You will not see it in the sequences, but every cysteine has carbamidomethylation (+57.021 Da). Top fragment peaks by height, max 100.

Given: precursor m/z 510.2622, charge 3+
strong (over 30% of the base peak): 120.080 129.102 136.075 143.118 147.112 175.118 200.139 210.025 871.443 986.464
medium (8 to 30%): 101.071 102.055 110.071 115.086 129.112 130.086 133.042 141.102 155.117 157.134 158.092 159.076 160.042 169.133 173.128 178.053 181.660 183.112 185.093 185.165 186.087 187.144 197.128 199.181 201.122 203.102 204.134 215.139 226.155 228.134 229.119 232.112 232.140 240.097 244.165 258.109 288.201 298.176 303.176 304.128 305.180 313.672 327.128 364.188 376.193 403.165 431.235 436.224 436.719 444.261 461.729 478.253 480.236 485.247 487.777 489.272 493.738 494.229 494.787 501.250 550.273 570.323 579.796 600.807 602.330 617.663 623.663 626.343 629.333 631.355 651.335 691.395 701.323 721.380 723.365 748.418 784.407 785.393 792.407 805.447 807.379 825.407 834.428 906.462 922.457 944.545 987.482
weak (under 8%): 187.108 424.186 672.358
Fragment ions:
  175.118 y1
  376.193 y3
  489.272 y4
  626.343 y5
  313.672 y5²⁺
  784.407 y7
  871.443 y8
  436.224 y8²⁺
  986.464 y9
  493.738 y9²⁺
  550.273 y10²⁺
  600.807 y11²⁺
  651.335 y12²⁺
  228.134 b2
  158.092 y1-NH3
  200.139 a2
  110.071 Imm-H
  129.112 Imm-R
Rank 1: NITTIDSGTHLNSR
Probability correct: 99%
Mods: none; Molecular formula: C62H105N21O24; Precursor error: +0.4 ppm; Intensity explained: 26%; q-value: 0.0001; Taxon: Mus musculus; Neutral mass: 1527.765 Da; Order taken from the database: N1-I2, G8-T9, N12-S13

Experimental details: The sample is from Mus musculus. Proteolysis: trypsin. Setup: Orbitrap Eclipse, HCD.